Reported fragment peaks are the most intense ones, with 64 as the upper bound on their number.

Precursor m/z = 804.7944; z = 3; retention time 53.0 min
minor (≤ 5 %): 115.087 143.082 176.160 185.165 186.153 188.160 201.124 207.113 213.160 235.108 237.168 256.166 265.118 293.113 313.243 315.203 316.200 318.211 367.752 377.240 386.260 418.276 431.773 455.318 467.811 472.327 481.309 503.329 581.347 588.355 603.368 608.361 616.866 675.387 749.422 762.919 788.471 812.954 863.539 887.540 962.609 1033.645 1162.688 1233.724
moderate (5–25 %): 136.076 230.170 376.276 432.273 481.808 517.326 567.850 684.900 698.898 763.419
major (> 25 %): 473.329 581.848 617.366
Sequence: [TMT6plex]-FK[TMT6plex]EVAEAYEVLSDPK[TMT6plex] - 99%
PTMs: a TMT 6/10/11-plex tag on the N-terminus, a TMT 6/10/11-plex tag on K2 and a TMT 6/10/11-plex tag on K15
Formula: C103[13C]12H181N20[15N]3O32
Calculated mass: 2411.3557 Da
Explained intensity: 84%
Backbone bonds with an ion: 14 of 14
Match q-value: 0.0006
Observed mass: 2411.361 Da
Peak labels: 376.276: y1; 473.329: y2; 237.168: y2^2; 588.355: y3; 675.387: y4; 788.471: y5; 887.540: y6; 377.240: b1; 367.752: b2^2; 863.539: b3; 432.273: b3^2; 962.609: b4; 481.808: b4^2; 1033.645: b5; 517.326: b5^2; 1162.688: b6; 581.848: b6^2; 1233.724: b7; 617.366: b7^2; 698.898: b8^2; 763.419: b9^2; 812.954: b10^2; 455.318: y2-18; 608.361: b7-18^2; 185.165: internal-VL-28; 201.124: internal-LS; 207.113: internal-AY-28; 213.160: internal-VL; 235.108: internal-AY; 265.118: internal-YE-28; 293.113: internal-YE; 136.076: Y immonium; 230.170: whole tag

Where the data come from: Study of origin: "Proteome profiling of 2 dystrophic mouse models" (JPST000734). Source species: Mus musculus. Recorded for this sample: strain: C57BL/6 background; material: tibialis anterior muscle; health: mixed: healthy and Duchenne muscular dystrophy models; time: 80 weeks of age; multiplexed genotypes: wild type, mdx, mdx52 (3 mice each); fraction: IEF fraction 46. Proteins were subjected to digestion with trypsin. The measurements used Q Exactive as the mass spectrometer and HCD for fragmentation.